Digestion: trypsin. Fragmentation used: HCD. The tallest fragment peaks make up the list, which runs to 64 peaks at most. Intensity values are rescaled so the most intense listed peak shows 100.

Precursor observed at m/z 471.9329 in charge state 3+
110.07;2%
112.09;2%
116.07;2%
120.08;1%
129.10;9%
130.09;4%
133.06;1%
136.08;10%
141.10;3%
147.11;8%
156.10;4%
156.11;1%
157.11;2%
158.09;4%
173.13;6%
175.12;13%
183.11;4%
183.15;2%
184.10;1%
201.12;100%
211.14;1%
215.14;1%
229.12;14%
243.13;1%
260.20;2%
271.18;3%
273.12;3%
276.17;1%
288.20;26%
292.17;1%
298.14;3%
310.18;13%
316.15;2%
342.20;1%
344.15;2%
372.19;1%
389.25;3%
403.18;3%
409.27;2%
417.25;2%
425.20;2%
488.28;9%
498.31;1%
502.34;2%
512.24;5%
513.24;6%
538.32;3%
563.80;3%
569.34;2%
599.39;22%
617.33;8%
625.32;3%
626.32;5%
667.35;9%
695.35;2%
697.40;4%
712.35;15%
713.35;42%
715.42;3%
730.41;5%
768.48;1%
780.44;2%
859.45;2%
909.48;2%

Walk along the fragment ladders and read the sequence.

A neutral mass of 1412.777 Da follows from the precursor at m/z 471.9329 with charge 3+.

We read the y series from the C-terminus, starting from water plus a proton (19.018):
y1 175.12: +156.10 = R
y2 288.20: +113.08 = L/I
y3 417.25: +129.05 = E
y4 488.28: +71.03 = A
y5 617.33: +129.05 = E
y6 730.41: +113.08 = L/I
y7 859.45: +129.04 = E
The whole peptide (MH+) lies 554.33 above the last y ion, matching a stretch of undetermined residues

What the steps support is <554.33>ELEAELR; they leave the rest open. Each L may be isoleucine.

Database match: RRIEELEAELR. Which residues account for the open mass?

RRIE weighs 554.329, for the gap of 554.33.
Peptide mass: 1412.774 Da (calculated).

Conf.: very high, 99%
Fragment annotation: {"y2": 288.20, "y1": 175.12, "y4": 488.28, "b5-17": 667.35, "y5": 617.33, "y6": 730.41, "y1-17": 158.09, "b4-17": 538.32, "b9(2+)": 563.80, "y2-17": 271.18, "b6-17": 780.44, "b3-17": 409.27, "y7": 859.45, "y3": 417.25, "imm(R-17)": 112.09, "b7-17": 909.48, "b2(2+)": 157.11}